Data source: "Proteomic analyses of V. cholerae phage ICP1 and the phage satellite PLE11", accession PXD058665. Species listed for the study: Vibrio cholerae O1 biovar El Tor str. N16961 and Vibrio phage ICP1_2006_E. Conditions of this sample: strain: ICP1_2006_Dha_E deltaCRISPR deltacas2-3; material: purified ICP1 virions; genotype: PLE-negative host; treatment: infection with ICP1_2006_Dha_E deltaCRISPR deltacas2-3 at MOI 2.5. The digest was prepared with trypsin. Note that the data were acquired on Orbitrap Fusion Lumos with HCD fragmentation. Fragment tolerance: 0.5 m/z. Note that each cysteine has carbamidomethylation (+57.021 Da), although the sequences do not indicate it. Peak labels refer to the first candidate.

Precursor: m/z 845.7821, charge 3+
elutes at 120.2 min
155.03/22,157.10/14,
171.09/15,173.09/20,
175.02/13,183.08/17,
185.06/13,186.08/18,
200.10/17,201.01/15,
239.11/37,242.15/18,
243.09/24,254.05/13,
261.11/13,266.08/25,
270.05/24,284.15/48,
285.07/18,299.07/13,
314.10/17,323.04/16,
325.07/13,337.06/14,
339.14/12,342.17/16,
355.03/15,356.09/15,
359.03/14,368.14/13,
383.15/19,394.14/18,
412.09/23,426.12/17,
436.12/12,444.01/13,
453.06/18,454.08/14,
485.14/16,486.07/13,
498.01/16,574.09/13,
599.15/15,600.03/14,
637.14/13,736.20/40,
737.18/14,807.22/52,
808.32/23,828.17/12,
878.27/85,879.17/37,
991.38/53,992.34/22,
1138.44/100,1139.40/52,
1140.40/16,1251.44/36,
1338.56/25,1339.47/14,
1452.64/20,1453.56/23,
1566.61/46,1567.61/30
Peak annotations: 175.02 [y1+] | 485.14 [y3+] | 243.09 [y3++] | 599.15 [y4+] | 736.20 [y5+] | 807.22 [y6+] | 878.27 [y7+] | 991.38 [y8+] | 1138.44 [y9+] | 1251.44 [y10+] | 1338.56 [y11+] | 1452.64 [y12+] | 1566.61 [y13+] | 383.15 [b4-H2O+] | 173.09 [a2+] | 737.18 [y5+ isotope] | 808.32 [y6+ isotope] | 879.17 [y7+ isotope] | 992.34 [y8+ isotope] | 1139.40 [y9+ isotope] | 1339.47 [y11+ isotope] | 1567.61 [y13+ isotope]
Best match: LSTVAAAGANLNNSIFIAAHNYFR, firm
Modified residues: none
Matched intensity: 51%
Cleavages seen: 12 of 23
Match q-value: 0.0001
From protein: Conserved structural protein (ORF84, F1D1A6)
Protein positions: 13-36
Precursor neutral mass: 2534.324 Da